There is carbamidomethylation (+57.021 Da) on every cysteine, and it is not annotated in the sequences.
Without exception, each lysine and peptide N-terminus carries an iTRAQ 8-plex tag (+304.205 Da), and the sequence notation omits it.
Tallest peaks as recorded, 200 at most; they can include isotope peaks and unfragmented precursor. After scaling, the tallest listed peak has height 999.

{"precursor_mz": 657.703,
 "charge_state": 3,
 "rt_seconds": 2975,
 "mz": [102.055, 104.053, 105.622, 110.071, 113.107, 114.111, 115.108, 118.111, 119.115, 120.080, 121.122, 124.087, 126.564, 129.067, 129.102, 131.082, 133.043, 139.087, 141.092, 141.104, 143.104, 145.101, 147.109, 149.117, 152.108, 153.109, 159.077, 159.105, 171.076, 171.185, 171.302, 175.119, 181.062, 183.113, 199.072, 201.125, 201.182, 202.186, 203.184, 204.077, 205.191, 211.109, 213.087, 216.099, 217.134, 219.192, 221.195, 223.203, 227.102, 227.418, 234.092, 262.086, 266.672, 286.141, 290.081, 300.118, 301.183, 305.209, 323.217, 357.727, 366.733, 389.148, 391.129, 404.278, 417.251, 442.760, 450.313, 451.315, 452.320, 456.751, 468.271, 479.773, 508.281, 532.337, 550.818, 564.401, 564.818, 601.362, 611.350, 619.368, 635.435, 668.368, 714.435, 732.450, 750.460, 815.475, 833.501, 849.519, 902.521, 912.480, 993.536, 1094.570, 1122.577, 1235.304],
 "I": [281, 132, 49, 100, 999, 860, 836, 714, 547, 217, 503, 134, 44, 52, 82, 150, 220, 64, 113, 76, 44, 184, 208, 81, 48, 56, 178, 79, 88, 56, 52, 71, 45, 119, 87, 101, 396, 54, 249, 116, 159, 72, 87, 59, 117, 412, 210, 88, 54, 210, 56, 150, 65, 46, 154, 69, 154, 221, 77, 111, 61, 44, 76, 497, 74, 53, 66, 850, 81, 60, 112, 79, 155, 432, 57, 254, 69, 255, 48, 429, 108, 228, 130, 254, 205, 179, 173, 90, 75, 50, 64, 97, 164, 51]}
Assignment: VQSLTCEVDALK [confident, 99%]
Mods: only the fixed ones
Theoretical neutral mass: 1970.0968 Da
Protein's organism: Capra hircus
Matched peaks:
m/z 102.055: immonium E
m/z 113.107: reporter ion
m/z 114.111: reporter ion
m/z 115.108: reporter ion
m/z 118.111: reporter ion
m/z 119.115: reporter ion
m/z 121.122: reporter ion
m/z 133.043: immonium C(cam)
m/z 305.209: cleaved tag
m/z 366.733: y4-18^2+
m/z 389.148: internal CEV
m/z 391.129: internal TCE
m/z 404.278: b1
m/z 451.315: y1
m/z 452.320: y1 13C
m/z 532.337: b2
m/z 564.401: y2
m/z 601.362: b3-18
m/z 619.368: b3
m/z 635.435: y3
m/z 714.435: b4-18
m/z 732.450: b4
m/z 750.460: y4
m/z 833.501: b5
m/z 849.519: y5
m/z 993.536: b6
m/z 1094.570: a7
m/z 1122.577: b7

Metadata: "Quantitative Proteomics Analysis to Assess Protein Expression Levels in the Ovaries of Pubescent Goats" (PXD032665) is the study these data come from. The sample derives from Capra hircus. The sample: strain: Anhui white goat; material: ovary; itraq mix: prepubertal and pubertal ovaries. Proteins were digested with trypsin. Which instrument? Q Exactive HF.